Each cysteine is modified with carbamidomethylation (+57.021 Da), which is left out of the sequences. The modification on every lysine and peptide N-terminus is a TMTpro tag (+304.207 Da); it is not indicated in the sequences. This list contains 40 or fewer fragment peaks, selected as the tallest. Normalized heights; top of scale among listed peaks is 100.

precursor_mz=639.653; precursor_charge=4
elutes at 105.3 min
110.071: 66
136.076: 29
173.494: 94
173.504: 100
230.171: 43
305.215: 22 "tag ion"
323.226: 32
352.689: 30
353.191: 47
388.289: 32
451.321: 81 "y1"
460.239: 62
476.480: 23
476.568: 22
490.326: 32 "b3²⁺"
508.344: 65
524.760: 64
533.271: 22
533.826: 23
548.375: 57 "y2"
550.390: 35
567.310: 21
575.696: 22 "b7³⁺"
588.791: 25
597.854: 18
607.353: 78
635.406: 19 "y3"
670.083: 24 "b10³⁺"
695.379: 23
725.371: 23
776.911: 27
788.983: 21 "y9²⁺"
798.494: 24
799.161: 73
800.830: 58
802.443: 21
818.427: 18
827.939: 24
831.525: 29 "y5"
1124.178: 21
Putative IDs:
  EIKPSEKPVSPK: 0.90
Modifications: only the fixed ones | Formula: C92[13C]28H203N19[15N]8O31 | Theoretical neutral mass: 2554.5841 Da | Cleavages seen: 5 of 11 | Protein: Rho guanine nucleotide exchange factor 7 (Arhgef7, Q9ES28) | Position in protein: 219-230

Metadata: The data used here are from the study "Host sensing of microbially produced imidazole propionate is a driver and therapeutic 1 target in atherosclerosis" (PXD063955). The biological source of the sample is Mus musculus. For digestion, trypsin was used. The fragmentation method was HCD, and the measurements were made on Orbitrap Fusion.